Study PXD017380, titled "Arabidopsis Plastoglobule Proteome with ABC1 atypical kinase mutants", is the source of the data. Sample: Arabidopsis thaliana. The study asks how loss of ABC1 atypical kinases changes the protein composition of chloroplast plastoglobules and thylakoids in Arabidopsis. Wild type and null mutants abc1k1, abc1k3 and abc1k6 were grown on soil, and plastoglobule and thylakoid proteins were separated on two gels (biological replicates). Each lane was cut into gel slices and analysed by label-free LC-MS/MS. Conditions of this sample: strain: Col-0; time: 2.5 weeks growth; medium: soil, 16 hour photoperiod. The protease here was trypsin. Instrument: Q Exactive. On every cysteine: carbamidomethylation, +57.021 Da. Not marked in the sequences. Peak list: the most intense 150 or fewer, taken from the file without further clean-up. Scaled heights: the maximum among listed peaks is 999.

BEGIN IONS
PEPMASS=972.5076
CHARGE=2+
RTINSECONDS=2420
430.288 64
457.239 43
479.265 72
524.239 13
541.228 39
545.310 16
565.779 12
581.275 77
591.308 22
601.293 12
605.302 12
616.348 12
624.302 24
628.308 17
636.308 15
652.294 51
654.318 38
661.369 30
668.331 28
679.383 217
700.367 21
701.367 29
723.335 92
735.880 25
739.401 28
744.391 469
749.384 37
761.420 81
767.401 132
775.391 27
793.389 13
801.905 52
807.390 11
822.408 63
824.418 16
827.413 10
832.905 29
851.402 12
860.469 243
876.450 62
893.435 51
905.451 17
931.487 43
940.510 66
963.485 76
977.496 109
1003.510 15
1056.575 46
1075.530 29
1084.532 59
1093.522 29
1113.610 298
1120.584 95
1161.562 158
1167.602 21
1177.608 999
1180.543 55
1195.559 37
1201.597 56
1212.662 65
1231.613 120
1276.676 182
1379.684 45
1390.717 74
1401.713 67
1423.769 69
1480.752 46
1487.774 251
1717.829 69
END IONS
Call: LLDDPNVGM(ox)LFPADAIAR
Estimated probability: 0.50
Competing matches: LLDDPNVGM(ox)IFPADAIAR [0.50]
Precursor neutral mass: 1943.001 Da
Ion assignments (top candidate): 430.288 (y_4), 457.239 (b_4), 545.310 (y_5), 616.348 (y_6), 668.331 (b_6), 735.880 (y_14-NH3²⁺), 739.401 (a_7), 744.391 (y_14²⁺), 749.384 (b_7-H2O), 767.401 (b_7), 793.389 (y_15-NH3²⁺), 801.905 (y_15²⁺), 807.390 (b_8-NH3), 824.418 (b_8), 860.469 (y_8), 940.510 (precursor-CH4SO²⁺), 963.485 (precursor-H2O²⁺), 1084.532 (b_10), 1113.610 (y_11-CH4SO), 1120.584 (y_10), 1167.602 (b_11-CH4SO), 1177.608 (y_11), 1231.613 (b_11), 1276.676 (y_12), 1390.717 (y_13), 1423.769 (y_14-CH4SO), 1487.774 (y_14), 1717.829 (y_16)